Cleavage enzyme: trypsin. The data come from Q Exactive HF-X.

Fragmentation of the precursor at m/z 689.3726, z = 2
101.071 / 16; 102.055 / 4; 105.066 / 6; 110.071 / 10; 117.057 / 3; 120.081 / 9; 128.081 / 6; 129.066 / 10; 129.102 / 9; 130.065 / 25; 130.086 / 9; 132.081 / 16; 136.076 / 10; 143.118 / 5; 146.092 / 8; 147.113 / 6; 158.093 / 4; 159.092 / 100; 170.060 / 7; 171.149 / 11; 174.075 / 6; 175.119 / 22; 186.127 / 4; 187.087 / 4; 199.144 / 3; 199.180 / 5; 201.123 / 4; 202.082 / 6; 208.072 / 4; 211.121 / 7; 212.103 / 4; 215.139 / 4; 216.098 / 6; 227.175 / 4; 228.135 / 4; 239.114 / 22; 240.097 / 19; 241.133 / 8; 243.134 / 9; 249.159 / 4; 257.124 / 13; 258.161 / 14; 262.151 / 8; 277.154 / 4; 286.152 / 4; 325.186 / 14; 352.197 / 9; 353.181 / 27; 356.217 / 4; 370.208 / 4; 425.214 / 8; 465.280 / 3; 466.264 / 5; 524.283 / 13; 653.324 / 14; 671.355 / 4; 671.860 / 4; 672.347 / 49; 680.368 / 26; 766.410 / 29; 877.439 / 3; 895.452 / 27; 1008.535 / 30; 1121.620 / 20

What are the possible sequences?
  QQILELEVYSR, 99%

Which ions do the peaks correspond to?
1008.535: y8; 766.410: y6; 353.181: b3-NH3; 895.452: y7; 680.368: precursor-H2O++; 239.114: b2-H2O; 175.119: y1; 1121.620: y9; 240.097: b2-NH3; 101.071: a1; 653.324: y5; 257.124: b2; 524.283: y4; 136.076: imm Y; 243.134: internal LE; 352.197: b3-H2O; 262.151: y2; 425.214: y3; 466.264: b4-NH3; 199.180: internal IL-CO; 102.055: imm E; 215.139: internal LE-CO; 370.208: b3; 158.093: y1-NH3; 227.175: internal IL; 356.217: internal ILE; 877.439: y7-H2O; 465.280: b4-H2O

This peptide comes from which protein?
Probable transcription factor At3g04930 (At3g04930, Q9CAV7), residues 423 to 433; the same sequence is also encoded elsewhere (other genes: 7).

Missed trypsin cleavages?
Missed cleavages: none.

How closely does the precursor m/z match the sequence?
m/z (calc) = 689.3723; error = +0.5 ppm.

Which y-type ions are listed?
y1, y2, y3, y4, y5, y6, y7, y8 and y9.